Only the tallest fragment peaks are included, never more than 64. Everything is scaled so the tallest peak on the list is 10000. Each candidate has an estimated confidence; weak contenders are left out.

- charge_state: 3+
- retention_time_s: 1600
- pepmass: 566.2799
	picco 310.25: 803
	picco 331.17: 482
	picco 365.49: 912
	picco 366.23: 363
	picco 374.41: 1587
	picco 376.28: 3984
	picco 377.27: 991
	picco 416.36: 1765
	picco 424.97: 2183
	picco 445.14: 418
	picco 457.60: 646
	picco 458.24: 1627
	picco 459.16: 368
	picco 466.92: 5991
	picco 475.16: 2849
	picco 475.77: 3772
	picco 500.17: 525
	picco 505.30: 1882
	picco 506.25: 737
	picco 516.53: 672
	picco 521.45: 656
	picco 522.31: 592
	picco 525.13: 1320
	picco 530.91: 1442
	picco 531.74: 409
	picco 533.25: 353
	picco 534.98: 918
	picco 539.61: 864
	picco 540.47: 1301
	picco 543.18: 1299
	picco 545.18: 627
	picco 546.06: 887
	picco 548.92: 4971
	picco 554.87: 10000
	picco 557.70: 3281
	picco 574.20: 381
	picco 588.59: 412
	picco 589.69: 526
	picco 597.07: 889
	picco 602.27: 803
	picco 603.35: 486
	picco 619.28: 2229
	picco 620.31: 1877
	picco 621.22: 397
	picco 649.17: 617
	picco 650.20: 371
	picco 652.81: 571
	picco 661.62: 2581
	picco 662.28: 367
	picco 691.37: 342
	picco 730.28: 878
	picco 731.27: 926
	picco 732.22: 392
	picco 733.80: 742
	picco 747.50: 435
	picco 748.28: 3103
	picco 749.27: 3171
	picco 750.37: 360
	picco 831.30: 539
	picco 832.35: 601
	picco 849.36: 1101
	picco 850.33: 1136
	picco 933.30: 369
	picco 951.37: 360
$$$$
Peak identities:
m/z 310.25: y3 2+
m/z 374.41: y4 2+ or b6 2+
m/z 376.28: y1
m/z 377.27: y1 iso1
m/z 416.36: b7-H2O 2+
m/z 424.97: y5 2+ or b7 2+
m/z 475.16: y6 2+
m/z 505.30: y2
m/z 506.25: y2 iso1
m/z 525.13: y7 2+
m/z 530.91: b9-H2O 2+
m/z 539.61: b9 2+
m/z 597.07: b10 2+
m/z 602.27: y3-NH3
m/z 619.28: y3
m/z 649.17: b5
m/z 730.28: b6-H2O or y4-NH3
m/z 731.27: b6-NH3
m/z 732.22: b6-NH3 iso1
m/z 747.50: y4
m/z 748.28: b6
m/z 832.35: b7-NH3
m/z 849.36: b7
Proposed peptide: QDFEEVTTQNEK[TMT6plex] (0.99)
Chemical formula: C69[13C]4H114N17[15N]O28
Explained intensity: 37%
Bonds covered: 7 of 11
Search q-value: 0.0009
Protein: E3 ubiquitin-protein ligase BRE1A (RNF20, Q5VTR2)
Species: Homo sapiens
Precursor neutral mass: 1695.818 Da
Order taken from the database: Q1-E5

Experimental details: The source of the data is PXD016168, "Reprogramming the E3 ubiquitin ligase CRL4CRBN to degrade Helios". Organism: Homo sapiens. The sample: run type: fraction series; strain: Jurkat; material: cells; health: T-cell acute lymphoblastic leukemia cell line; time: 4 hours; tmt channels: vehicle (DMSO) x3, ALV1 1 µM, ALV2 1 µM; fraction: 1. Digestion: trypsin. Instrument = Orbitrap Fusion Lumos; fragmentation = CID. Fragment m/z values are accurate only to about 0.5.